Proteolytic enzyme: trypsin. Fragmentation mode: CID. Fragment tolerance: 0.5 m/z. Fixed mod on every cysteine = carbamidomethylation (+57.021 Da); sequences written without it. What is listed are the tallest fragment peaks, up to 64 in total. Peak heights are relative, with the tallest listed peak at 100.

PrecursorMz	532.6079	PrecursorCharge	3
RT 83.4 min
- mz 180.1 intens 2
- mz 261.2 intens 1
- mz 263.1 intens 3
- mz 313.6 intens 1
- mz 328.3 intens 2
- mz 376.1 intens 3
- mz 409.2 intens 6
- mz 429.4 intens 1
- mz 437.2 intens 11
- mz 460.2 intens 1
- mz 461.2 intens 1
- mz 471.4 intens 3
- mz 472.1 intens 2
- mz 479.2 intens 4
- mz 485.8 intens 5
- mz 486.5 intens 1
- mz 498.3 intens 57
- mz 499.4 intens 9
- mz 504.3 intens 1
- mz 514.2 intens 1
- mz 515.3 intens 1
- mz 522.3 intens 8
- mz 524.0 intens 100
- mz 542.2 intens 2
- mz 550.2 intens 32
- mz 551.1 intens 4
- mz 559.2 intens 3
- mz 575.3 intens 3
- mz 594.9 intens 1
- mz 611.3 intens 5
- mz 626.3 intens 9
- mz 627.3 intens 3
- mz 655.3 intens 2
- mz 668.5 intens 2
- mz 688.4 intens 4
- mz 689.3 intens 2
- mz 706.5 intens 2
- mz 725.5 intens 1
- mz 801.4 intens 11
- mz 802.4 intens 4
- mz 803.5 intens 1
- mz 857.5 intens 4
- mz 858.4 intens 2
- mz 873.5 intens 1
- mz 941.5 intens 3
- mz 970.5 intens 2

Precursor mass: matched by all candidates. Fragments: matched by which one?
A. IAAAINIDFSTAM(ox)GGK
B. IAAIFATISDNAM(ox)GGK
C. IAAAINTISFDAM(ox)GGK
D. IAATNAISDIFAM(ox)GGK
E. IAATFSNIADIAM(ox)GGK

IAATNAISDIFAM(ox)GGK, option D. Matching b and y ions: 3 for A, 5 for B, 6 for C, 11 for D and 4 for E.

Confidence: high, 99%
Labelled peaks: b11-H2O^2 550.2 | y6 626.3 | y12-H2O^2 611.3 | b10^2 485.8 | b9 857.5 | y5 479.2 | y9 941.5 | b11^2 559.2 | y6+i 627.3 | b13^2 668.5 | y14^2 706.5 | b6 542.2 | b9+i 858.4 | b10 970.5